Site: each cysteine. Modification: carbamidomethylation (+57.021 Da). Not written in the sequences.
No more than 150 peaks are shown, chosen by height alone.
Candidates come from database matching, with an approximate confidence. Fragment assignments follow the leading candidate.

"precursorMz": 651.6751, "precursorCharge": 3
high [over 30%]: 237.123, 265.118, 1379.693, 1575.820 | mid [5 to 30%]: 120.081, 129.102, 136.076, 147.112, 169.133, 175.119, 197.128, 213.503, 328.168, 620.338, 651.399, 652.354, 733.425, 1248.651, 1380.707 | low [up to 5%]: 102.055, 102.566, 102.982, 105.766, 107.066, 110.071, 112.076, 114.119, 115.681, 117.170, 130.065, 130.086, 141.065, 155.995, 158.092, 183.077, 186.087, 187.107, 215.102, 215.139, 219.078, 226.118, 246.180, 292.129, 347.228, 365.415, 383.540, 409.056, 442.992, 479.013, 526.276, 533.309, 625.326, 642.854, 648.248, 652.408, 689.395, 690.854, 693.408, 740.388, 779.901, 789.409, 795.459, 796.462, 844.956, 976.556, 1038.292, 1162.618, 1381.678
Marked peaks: 147.112 y1, 246.180 y2, 347.228 y3, 533.309 y4, 620.338 y5, 733.425 y6, 1248.651 y11, 1379.693 y12, 1575.820 y14, 844.956 y15²⁺, 265.118 b2, 129.102 y1-H2O, 130.086 y1-NH3, 779.901 y14-NH3²⁺, 237.123 a2, 169.133 internal-PV-CO, 197.128 internal-PV, 219.078 internal-MS, 328.168 internal-PVM, 102.055 immonium E, 136.076 immonium Y, 1380.707 y12 iso1
Putative IDs:
- TYIPVMSGENKLSWTVK (confidence 99%)
Mass error: -2.2 ppm
Protein: Titin (Ttn, A2ASS6)
Location: 16314-16330
Species: Mus musculus
Neutral mass: 1952.003 Da

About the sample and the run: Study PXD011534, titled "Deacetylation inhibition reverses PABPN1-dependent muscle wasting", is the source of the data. Species: Mus musculus. The sample: genotype: PABPN1 knockdown (shRNA); extract: acetyl-lysine peptide enrichment. The proteins underwent trypsin digestion. The instrument in this experiment was Q Exactive.